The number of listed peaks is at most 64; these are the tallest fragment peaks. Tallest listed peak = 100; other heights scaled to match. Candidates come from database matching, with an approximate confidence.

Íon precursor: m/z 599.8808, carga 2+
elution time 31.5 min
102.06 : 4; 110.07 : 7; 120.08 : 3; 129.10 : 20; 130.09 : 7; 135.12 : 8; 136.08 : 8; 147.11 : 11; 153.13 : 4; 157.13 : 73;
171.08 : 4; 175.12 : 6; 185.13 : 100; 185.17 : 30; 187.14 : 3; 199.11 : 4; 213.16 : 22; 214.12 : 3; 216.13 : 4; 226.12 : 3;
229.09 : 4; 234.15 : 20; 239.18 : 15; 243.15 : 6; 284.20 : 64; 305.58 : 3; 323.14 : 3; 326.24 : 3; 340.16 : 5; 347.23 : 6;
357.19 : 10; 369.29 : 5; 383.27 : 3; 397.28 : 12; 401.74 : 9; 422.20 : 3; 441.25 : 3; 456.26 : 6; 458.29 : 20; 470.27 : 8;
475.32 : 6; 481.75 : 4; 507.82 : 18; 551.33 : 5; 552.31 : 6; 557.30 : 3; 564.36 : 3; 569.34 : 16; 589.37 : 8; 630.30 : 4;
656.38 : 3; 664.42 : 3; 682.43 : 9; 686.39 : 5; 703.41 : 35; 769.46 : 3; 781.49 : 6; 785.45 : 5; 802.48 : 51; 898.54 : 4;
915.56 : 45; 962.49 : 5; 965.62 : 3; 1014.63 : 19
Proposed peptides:
1. ALVLVNNKISK, probability 0.99
Molecular formula: C54H99N15O15
Calculated monoisotopic mass: 1197.7445 Da
Precursor error: +2.1 ppm
Intensity explained: 81%
Bond coverage: 10 of 10
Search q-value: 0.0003
Source protein: Biglycan (Bgn, P28653)
Measured neutral mass: 1197.747 Da
Peptide ends: one end was not made by the enzyme
Peak annotations: 129.10 [y1-H2O]; 130.09 [y1-NH3]; 147.11 [y1]; 157.13 [a2]; 185.13 [b2]; 185.17 [LV-CO internal]; 213.16 [LV internal]; 214.12 [VN internal]; 216.13 [y2-H2O]; 229.09 [NN internal]; 234.15 [y2]; 243.15 [NK internal]; 284.20 [b3]; 326.24 [LVL internal]; 347.23 [y3]; 357.19 [NNK internal]; 369.29 [a4]; 397.28 [b4]; 401.74 [y7++]; 441.25 [LVNN internal]; 456.26 [VNNK internal]; 458.29 [y8++]; 470.27 [NNKI internal]; 475.32 [y4]; 507.82 [y9++]; 564.36 [y10++]; 589.37 [y5]; 686.39 [y6-NH3]; 703.41 [y6]; 785.45 [y7-NH3]; 802.48 [y7]; 898.54 [y8-NH3]; 915.56 [y8]; 965.62 [b9]; 1014.63 [y9]

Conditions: Material from Mus musculus was analysed. Recorded for this sample: treatment: pulsed SILAC heavy lysine diet. The digest was prepared with trypsin. Fragmented by HCD.